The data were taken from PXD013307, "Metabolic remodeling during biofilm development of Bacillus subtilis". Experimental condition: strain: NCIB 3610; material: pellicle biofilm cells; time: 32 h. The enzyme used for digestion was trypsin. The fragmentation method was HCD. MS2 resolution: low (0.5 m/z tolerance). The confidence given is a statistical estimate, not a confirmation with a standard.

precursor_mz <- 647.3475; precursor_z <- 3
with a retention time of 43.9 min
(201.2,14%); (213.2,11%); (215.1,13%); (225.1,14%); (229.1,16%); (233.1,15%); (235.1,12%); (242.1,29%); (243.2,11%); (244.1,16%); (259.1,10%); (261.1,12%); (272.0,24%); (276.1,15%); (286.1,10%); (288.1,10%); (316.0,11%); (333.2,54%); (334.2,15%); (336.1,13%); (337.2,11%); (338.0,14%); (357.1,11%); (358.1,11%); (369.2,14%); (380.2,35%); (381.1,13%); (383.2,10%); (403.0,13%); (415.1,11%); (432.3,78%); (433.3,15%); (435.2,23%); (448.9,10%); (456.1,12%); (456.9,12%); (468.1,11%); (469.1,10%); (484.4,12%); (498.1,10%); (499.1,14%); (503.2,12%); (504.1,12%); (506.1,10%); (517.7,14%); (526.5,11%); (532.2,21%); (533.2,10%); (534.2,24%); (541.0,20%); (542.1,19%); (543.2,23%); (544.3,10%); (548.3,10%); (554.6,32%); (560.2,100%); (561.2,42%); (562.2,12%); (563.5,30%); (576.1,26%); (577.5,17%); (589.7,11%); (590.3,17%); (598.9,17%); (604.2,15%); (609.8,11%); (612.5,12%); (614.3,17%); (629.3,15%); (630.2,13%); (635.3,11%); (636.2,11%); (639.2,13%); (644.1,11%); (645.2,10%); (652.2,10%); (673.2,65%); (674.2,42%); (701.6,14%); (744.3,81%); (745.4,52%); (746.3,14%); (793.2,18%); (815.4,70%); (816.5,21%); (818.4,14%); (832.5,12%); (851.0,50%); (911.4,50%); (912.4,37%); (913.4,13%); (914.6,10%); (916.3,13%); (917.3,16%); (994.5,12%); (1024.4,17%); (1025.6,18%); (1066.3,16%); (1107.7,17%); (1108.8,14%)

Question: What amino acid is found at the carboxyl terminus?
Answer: Arginine (R)

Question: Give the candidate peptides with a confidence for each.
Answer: IEHPVYGDLTAAIQVGTR, confident, 99%

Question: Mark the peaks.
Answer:
215.1 → a2
276.1 → y2
333.2 → y3
380.2 → b3
381.1 → b3+i
432.3 → y4
433.3 → y4+i
560.2 → y5
561.2 → y5+i
563.5 → b10²⁺
576.1 → b5
598.9 → b11²⁺
673.2 → y6
744.3 → y7
815.4 → y8
816.5 → y8+i
911.4 → b8
912.4 → b8+i
916.3 → y9
1024.4 → b9

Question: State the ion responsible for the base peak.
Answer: m/z 560.2 corresponds to y5, i.e. the last 5 residues (QVGTR), charge 1+.

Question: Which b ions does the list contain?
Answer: b3, b5, b8, b9, b10 and b11.